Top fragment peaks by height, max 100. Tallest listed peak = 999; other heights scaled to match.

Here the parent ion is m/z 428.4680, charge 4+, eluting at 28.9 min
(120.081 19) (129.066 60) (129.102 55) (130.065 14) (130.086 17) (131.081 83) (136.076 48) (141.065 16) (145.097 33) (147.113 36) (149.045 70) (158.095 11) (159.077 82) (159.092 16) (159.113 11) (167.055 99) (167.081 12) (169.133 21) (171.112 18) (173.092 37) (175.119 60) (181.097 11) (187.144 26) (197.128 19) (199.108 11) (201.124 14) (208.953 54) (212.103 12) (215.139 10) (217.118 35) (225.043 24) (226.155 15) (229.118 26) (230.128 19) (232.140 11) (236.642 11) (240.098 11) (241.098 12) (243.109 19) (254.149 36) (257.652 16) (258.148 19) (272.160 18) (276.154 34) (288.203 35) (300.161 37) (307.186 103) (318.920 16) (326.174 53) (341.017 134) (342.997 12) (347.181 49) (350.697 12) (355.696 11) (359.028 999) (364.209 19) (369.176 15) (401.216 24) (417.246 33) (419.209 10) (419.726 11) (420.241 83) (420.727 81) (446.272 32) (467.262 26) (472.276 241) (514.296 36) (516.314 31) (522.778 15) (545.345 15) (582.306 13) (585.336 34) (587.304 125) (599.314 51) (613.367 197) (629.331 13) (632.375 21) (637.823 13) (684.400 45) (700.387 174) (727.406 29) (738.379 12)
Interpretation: QQYQTEMEKLREK
How sure: 90%
Formula: C72H119N21O25S
Error: +1.3 ppm
Intensity explained: 6%
Bonds covered: 4 of 12
Observed mass: 1709.843 Da
Peak labels: 129.102 (y1-H2O), 130.086 (y1-NH3), 136.076 (immonium Y), 147.113 (y1), 240.098 (b2-NH3), 276.154 (y2), 467.262 (y7++), 522.778 (y8-H2O++), 582.306 (y9++), 637.823 (y10-NH3++)
Probable second peptide in the scan: TAVAPIER (2+, m/z 428.75): 173.092 (b2), 175.119 (y1), 272.160 (b3), 417.246 (y3), 514.296 (y4), 585.336 (y5), 684.400 (y6)

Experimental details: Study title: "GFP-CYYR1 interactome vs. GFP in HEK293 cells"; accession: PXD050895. The sample originates from Homo sapiens. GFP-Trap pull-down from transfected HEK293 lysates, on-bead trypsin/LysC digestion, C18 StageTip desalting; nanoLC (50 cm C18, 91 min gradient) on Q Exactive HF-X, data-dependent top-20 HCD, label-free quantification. Recorded for this sample: strain: HEK293; material: cell lysate; extract: GFP-Trap affinity pull-down. Proteolytic enzyme: trypsin. Fragmentation was carried out by HCD, with Q Exactive HF-X as the instrument.